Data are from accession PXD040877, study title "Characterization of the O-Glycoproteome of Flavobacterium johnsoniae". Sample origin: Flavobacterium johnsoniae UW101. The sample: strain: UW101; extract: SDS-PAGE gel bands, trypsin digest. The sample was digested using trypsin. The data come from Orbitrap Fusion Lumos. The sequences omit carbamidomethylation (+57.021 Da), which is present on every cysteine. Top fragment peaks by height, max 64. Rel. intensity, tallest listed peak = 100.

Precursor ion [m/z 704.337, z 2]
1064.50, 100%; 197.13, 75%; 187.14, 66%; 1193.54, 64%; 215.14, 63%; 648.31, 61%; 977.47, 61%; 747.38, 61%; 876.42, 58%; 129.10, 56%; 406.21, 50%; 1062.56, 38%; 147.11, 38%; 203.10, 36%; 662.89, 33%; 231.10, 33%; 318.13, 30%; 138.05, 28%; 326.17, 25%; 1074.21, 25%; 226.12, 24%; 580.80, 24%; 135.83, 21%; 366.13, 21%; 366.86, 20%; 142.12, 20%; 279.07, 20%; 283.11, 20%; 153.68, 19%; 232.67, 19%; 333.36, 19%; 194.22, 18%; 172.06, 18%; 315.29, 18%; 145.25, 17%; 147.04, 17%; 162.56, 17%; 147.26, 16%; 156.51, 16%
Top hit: LTESTEVNQW[+15.9949]GK - moderate, 70%
Peaks accounted for:
1064.50, 100% "y9"; 197.13, 75% "b2-H2O"; 187.14, 66% "a2"; 1193.54, 64% "y10"; 215.14, 63% "b2"; 648.31, 61% "y5"; 977.47, 61% "y8"; 747.38, 61% "y6"; 876.42, 58% "y7"; 129.10, 56% "y1-H2O"; 406.21, 50% "y3"; 1062.56, 38% "?"; 147.11, 38% "y1"; 203.10, 36% "int. TE-CO"; 662.89, 33% "?"; 231.10, 33% "int. TE"; 318.13, 30% "int. TES"; 138.05, 28% "?"; 326.17, 25% "b3-H2O"; 1074.21, 25% "?"; 226.12, 24% "?"; 580.80, 24% "?"; 135.83, 21% "?"; 366.13, 21% "?"; 366.86, 20% "?"; 142.12, 20% "?"; 279.07, 20% "?"; 283.11, 20% "?"; 153.68, 19% "?"; 232.67, 19% "?"; 333.36, 19% "?"; 194.22, 18% "?"; 172.06, 18% "?"; 315.29, 18% "?"; 145.25, 17% "?"; 147.04, 17% "?"; 162.56, 17% "?"; 147.26, 16% "?"; 156.51, 16% "?"